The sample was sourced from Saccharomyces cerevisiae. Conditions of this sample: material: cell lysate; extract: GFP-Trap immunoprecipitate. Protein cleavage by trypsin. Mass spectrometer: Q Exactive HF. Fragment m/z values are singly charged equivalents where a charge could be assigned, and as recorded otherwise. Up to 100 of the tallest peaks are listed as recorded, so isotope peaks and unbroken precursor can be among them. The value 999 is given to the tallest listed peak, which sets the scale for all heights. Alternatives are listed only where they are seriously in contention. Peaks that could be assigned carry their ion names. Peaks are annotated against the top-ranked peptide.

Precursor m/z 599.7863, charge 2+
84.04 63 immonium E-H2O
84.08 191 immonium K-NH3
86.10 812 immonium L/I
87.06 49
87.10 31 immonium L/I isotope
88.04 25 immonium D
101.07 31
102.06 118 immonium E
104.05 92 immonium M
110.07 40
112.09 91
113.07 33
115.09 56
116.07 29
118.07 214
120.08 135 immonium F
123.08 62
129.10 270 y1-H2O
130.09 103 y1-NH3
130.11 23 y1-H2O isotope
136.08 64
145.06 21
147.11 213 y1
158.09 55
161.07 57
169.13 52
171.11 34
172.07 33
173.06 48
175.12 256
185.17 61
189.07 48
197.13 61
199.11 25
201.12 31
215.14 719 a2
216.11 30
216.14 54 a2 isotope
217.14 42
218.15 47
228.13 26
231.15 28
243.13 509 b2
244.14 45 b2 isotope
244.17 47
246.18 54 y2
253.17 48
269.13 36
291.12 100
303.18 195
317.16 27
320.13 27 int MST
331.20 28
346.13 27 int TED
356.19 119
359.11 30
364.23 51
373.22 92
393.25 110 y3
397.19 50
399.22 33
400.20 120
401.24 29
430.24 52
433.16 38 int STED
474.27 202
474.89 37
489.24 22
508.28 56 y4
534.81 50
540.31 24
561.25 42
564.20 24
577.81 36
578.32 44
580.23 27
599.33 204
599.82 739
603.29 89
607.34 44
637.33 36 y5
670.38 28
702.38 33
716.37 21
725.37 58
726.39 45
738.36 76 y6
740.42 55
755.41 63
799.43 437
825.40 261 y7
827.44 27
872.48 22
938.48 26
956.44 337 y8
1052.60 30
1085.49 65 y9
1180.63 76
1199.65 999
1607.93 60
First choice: LEMSTEDFVK - 99%
PTMs: none
Theoretical neutral mass: 1197.5587 Da
Precursor mass error: -0.6 ppm
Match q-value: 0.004
Organism: Saccharomyces cerevisiae
Observed mass: 1197.558 Da
Peptide ends: one end was not made by the enzyme
Order not shown by the fragments: none